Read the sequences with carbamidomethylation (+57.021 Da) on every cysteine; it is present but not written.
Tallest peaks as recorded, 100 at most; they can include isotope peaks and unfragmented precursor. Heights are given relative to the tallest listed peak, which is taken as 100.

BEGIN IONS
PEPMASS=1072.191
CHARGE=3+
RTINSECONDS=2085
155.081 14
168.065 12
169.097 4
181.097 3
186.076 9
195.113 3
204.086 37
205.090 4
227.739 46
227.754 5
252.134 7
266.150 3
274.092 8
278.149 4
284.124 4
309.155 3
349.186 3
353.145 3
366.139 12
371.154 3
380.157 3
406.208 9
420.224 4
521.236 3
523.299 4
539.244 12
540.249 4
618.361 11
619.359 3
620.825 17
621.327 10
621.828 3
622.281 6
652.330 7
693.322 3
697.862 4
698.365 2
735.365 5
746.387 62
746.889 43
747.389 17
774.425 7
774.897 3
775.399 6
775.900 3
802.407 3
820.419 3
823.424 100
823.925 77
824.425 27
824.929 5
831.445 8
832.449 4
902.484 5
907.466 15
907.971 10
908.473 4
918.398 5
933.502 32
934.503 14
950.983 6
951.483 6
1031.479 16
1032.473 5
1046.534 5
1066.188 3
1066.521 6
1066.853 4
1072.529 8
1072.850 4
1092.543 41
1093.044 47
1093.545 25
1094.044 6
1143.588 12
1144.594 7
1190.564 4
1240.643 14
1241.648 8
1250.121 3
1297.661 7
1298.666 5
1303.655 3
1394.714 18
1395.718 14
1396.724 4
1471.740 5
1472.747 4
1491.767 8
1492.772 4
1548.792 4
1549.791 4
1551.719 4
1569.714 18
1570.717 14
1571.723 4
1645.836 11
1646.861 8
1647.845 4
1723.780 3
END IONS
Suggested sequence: VVT(ph)PPAASDIPADSPAPGPPGPPGSAGPPGPPGPR
Certainty: 90%
Mods: phosphorylation on T3
Formula: C140H217N38O47P
Calculated monoisotopic mass: 3213.5496 Da
Matched intensity: 82%
Backbone bonds with an ion: 18 of 34
Neutral mass: 3213.551 Da
Assignments:
ion	m/z
y5	523.299
y8	774.425
y9	831.445
y10	902.484
y12	1046.534
y13	1143.588
y14	1240.643
y14^2+	620.825
y15	1297.661
y16	1394.714
y16^2+	697.862
y17	1491.767
y17^2+	746.387
y18	1548.792
y18^2+	774.897
y19	1645.836
y19^2+	823.424
y21^2+	907.466
y22^2+	950.983
y25^2+	1092.543
y28^2+	1250.121
b3	380.157
b9	918.398
b10	1031.479
b16	1569.714
b18	1723.780
b7-98	618.361
b9-98	820.419
b10-98	933.502
b14-98	1303.655
b16-98	1471.740
b16-18	1551.719
precursor-18^3+	1066.188
precursor-17^3+	1066.521
internal PG	155.081
internal PA	169.097
internal PP	195.113
internal PGP	252.134
internal PPA	266.150
internal PAD	284.124
internal GPPG	309.155
internal PGPP	349.186
internal PADS	371.154
internal PGPPG	406.208
internal PAPGP	420.224
internal PPAASD	539.244
internal PPAASD isotope	540.249
b7-98 isotope	619.359
y14^2+ isotope	621.327
y14^2+ 2nd isotope	621.828
y16^2+ isotope	698.365
y17^2+ isotope	746.889
y17^2+ 2nd isotope	747.389
y18^2+ isotope	775.399
y18^2+ 2nd isotope	775.900
y19^2+ isotope	823.925
y19^2+ 2nd isotope	824.425
y19^2+ 3rd isotope	824.929
y9 isotope	832.449
y21^2+ isotope	907.971
y21^2+ 2nd isotope	908.473
b10-98 isotope	934.503
y22^2+ isotope	951.483
precursor-17^3+ isotope	1066.853
y25^2+ isotope	1093.044
y25^2+ 2nd isotope	1093.545
y25^2+ 3rd isotope	1094.044
y13 isotope	1144.594
y14 isotope	1241.648
y15 isotope	1298.666
y16 isotope	1395.718
y16 2nd isotope	1396.724
b16-98 isotope	1472.747
y17 isotope	1492.772
y18 isotope	1549.791
b16 isotope	1570.717
b16 2nd isotope	1571.723

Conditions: Digest: trypsin. How were the ions fragmented? By HCD.